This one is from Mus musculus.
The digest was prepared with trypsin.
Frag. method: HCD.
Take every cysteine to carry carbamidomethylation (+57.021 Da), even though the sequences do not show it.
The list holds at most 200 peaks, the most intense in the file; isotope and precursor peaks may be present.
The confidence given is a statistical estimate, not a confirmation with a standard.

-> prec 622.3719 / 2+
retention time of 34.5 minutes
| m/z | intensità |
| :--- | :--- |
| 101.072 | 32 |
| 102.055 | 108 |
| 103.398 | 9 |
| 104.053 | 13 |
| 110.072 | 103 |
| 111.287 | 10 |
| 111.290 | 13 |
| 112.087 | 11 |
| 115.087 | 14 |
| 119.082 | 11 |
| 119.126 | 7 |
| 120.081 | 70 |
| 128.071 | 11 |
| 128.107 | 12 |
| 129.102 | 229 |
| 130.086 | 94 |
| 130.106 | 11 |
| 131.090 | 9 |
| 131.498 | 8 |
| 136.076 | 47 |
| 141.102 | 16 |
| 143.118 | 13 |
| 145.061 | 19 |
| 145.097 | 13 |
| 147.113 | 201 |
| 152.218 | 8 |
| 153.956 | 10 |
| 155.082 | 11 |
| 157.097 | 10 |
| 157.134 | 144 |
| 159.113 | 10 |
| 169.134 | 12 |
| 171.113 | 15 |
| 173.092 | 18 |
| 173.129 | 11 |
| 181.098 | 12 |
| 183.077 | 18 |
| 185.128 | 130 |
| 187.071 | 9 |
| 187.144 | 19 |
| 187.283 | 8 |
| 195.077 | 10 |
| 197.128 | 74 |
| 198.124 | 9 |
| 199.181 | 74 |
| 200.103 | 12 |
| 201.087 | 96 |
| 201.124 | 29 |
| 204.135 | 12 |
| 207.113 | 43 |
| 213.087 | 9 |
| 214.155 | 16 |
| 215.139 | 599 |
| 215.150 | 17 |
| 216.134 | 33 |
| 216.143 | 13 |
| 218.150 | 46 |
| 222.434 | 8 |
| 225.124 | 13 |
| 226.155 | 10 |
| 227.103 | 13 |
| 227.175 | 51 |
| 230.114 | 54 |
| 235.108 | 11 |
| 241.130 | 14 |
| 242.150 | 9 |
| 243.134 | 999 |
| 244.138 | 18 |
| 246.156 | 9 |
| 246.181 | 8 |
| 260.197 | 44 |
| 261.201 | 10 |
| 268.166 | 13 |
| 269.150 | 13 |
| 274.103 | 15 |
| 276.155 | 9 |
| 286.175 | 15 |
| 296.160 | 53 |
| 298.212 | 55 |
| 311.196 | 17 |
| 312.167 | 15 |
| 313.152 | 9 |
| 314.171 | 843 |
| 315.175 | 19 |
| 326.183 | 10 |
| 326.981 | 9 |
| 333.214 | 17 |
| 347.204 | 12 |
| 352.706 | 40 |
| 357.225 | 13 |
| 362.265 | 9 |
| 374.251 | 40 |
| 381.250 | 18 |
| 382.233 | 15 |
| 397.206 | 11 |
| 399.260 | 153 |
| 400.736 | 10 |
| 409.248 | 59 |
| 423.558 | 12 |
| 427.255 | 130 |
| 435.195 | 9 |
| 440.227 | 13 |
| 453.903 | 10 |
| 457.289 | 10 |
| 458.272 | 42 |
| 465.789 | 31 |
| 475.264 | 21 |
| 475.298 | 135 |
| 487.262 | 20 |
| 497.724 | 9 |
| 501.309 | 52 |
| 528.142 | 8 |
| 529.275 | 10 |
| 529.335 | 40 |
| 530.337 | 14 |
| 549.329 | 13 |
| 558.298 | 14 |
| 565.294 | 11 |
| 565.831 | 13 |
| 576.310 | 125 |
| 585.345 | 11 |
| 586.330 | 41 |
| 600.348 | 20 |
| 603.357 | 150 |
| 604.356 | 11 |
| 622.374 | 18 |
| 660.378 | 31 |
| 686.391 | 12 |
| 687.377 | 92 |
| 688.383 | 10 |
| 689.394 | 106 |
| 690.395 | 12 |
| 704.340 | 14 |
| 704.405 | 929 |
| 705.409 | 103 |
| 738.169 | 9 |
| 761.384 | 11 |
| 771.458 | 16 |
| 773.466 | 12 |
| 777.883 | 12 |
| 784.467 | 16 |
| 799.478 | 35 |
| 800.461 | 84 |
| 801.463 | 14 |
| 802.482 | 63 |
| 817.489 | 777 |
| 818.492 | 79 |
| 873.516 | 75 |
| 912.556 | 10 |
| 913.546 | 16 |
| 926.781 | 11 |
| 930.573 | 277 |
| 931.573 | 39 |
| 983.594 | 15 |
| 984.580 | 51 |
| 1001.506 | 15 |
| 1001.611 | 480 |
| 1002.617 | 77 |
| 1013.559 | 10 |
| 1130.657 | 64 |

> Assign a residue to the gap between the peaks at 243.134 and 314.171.
The match is alanine (A): gap 71.037, residue mass 71.037.

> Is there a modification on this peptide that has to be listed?
None to report.

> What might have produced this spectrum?
LEALITQTRAK
Confidence: 99%
Alternatives: none

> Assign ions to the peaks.
101.072: immonium Q
102.055: immonium E
112.087: immonium R-NH3
129.102: y1-H2O
130.086: y1-NH3
130.106: y1-H2O+i
131.090: y1-NH3+i
147.113: y1
157.134: int AL-CO
173.092: int EA-CO
183.077: int EA-H2O
185.128: int AL
199.181: int LI-CO
201.087: int EA
201.124: y2-NH3
215.139: a2
216.143: a2+i
218.150: y2
225.124: b2-H2O
227.175: int LI
230.114: int TQ
243.134: b2
244.138: b2+i
286.175: a3
296.160: b3-H2O
298.212: int ALI
314.171: b3
315.175: b3+i
352.706: y6²⁺
357.225: y3-NH3
374.251: y3
399.260: a4
400.736: y7-NH3²⁺
409.248: y7²⁺
427.255: b4
457.289: y4-H2O
458.272: y4-NH3
465.789: y8²⁺
475.298: y4
487.262: int TQTR
501.309: y9²⁺
565.831: y10²⁺
585.345: y5-H2O
586.330: y5-NH3
603.357: y5
604.356: y5+i
622.374: p²⁺
686.391: y6-H2O
687.377: y6-NH3
688.383: y6-NH3+i
704.405: y6
705.409: y6+i
799.478: y7-H2O
800.461: y7-NH3
801.463: y7-NH3+i
817.489: y7
818.492: y7+i
912.556: y8-H2O
913.546: y8-NH3
930.573: y8
931.573: y8+i
983.594: y9-H2O
984.580: y9-NH3
1001.611: y9
1002.617: y9+i
1130.657: y10

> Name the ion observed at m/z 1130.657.
The signal at m/z 1130.657 corresponds to y10, namely the last 10 residues (EALITQTRAK), charge 1+.